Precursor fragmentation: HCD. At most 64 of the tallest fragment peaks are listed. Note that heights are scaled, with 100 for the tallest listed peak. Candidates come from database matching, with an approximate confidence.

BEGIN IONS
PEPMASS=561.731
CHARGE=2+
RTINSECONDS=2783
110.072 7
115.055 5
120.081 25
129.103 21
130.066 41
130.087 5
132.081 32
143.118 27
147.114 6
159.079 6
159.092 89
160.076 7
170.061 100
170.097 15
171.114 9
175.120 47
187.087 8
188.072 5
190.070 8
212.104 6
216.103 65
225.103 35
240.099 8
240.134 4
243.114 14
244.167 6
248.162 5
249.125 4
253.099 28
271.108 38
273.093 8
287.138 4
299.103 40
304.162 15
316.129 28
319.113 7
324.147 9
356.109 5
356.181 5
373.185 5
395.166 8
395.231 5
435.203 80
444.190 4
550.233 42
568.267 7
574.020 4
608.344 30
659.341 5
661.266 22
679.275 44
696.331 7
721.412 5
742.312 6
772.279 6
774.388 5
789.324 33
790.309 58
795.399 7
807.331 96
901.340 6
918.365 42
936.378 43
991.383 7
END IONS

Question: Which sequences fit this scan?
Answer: WEQEDMER
Probability correct: 99%
Other possibilities: -

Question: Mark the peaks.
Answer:
807.331  y6+
159.092  imm. W
435.203  y3+
790.309  y6-NH3+
175.120  y1+
679.275  y5+
936.378  y7+
550.233  y4+
918.365  y7-H2O+
789.324  y6-H2O+
316.129  b2+
661.266  y5-H2O+
304.162  y2+
395.166  y6-H2O++
287.138  y2-NH3+
444.190  b3+

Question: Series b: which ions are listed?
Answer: b2 and b3.